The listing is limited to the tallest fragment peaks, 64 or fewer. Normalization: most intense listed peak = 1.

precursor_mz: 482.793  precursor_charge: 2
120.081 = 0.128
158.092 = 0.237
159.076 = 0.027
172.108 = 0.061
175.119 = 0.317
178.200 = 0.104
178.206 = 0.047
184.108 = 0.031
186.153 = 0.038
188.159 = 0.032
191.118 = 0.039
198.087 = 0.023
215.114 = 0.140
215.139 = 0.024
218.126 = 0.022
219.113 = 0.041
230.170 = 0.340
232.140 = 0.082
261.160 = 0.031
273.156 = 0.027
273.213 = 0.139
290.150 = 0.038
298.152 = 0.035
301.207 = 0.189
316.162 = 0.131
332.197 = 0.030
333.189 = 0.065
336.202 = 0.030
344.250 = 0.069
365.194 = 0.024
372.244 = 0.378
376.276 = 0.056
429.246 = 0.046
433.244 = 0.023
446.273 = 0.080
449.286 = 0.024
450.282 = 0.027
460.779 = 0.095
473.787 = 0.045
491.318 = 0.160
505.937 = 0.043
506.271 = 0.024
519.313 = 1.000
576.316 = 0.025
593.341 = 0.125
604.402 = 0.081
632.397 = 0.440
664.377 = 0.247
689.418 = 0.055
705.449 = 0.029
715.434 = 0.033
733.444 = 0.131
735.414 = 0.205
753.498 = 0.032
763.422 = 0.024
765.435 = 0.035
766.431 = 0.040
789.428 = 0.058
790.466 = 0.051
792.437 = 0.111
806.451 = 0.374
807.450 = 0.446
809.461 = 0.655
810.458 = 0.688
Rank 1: [TMT6plex]-AAFLTGR
Confidence: very high
Modified residues: a TMT 6/10/11-plex tag on the N-terminus
Monoisotopic mass: 963.5705 Da
Intensity explained: 58%
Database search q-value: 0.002
Organism: Mus musculus
Order not fixed by the main ion series: none
Fragment annotation:
519.313	b3+
632.397	b4+
372.244	b2+
230.170	whole tag
175.119	y1+
664.377	y6+
158.092	y1-NH3+
301.207	b1+
491.318	a3+
215.114	y2-NH3+
273.213	a1+
733.444	b5+
316.162	y3-NH3+
120.081	immonium F
593.341	y5+
232.140	y2+
604.402	a4+
446.273	y4+
344.250	a2+
333.189	y3+
790.466	b6+
429.246	y4-NH3+
473.787	prec-H2O++
219.113	int(AF)
191.118	int(AF-CO)
715.434	b5-H2O+
261.160	int(FL)
332.197	int(AFL)
705.449	a5+
159.076	int(TG)
576.316	y5-NH3+
215.139	int(LT)
433.244	int(AFLT)

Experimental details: The sample under study is from Mus musculus. Conditions of this sample: run type: fraction series; material: liver; genotype: Hlcs floxed; time: 24 h fasted; tmt mix: eGFP-injected control and iCre-injected Hlcs liver knockout; fraction: 10. The digestion used trypsin. For these measurements the instrument was Orbitrap Fusion Lumos and fragmentation was done by HCD.